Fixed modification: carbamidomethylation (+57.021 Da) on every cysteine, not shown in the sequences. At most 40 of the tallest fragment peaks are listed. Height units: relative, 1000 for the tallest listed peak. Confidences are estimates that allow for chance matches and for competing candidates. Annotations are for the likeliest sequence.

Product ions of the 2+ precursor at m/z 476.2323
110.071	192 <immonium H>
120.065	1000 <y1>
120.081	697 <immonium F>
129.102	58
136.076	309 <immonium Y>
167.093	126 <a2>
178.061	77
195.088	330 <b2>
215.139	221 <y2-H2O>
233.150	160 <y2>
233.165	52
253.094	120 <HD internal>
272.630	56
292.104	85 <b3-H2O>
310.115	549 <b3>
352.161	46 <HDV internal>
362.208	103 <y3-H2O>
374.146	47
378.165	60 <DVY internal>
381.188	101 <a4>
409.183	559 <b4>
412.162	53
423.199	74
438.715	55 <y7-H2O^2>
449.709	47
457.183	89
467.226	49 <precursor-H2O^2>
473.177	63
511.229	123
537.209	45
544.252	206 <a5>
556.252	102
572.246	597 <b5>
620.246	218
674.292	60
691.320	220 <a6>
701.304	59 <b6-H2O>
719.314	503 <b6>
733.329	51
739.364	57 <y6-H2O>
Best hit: GHDVYFLT
Match confidence: 0.99
Modifications: none
Molecular formula: C45H62N10O13
Error: +0.3 ppm
Share of listed intensity explained: 84%
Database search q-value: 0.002
Precursor neutral mass: 950.450 Da
Residues the ladder does not order: G1-H2

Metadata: Digestion was done with trypsin. Fragmentation was carried out by HCD, with Orbitrap Exploris 480 as the instrument.